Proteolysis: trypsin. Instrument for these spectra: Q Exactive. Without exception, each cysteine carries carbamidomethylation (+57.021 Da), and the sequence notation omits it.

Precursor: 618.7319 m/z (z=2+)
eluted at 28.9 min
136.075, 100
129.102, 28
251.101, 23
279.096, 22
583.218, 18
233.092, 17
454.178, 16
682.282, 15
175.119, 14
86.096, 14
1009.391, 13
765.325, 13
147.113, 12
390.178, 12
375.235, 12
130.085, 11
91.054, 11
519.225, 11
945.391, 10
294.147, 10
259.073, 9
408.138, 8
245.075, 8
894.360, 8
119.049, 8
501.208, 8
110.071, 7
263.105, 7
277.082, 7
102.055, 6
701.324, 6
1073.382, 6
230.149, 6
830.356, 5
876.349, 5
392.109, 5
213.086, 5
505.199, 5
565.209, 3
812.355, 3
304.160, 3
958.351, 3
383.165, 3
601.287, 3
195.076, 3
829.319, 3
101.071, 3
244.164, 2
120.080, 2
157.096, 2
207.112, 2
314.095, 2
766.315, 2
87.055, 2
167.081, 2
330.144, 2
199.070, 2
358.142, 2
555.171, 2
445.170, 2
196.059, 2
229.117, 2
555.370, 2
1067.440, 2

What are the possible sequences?
1. YDEM[Oxidation]VECM[Oxidation]K (confidence 0.99)

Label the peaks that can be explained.
136.08 (imm. Y) | 129.10 (y1-18) | 251.10 (a2) | 279.10 (b2) | 583.22 (y4) | 454.18 (y3) | 682.28 (y5) | 1009.39 (y8-64) | 765.33 (y6-64) | 147.11 (y1) | 390.18 (y3-64) | 130.09 (y1-17) | 294.15 (y2) | 259.07 (internal-EM[Oxidation]-18) | 408.14 (b3) | 245.08 (internal-DE) | 894.36 (y7-64) | 277.08 (internal-EM[Oxidation]) | 102.06 (imm. E) | 1073.38 (y8) | 230.15 (y2-64) | 392.11 (internal-DEM[Oxidation]) | 565.21 (y4-18) | 958.35 (y7) | 829.32 (y6) | 555.17 (b4) | 229.12 (internal-VE)

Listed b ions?
b2, b3 and b4.

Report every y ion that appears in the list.
y1, y2, y3, y4, y5, y6, y7 and y8.

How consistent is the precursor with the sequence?
Calculation gives m/z 618.7327, hence an error of -1.3 ppm.

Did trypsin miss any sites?
Zero.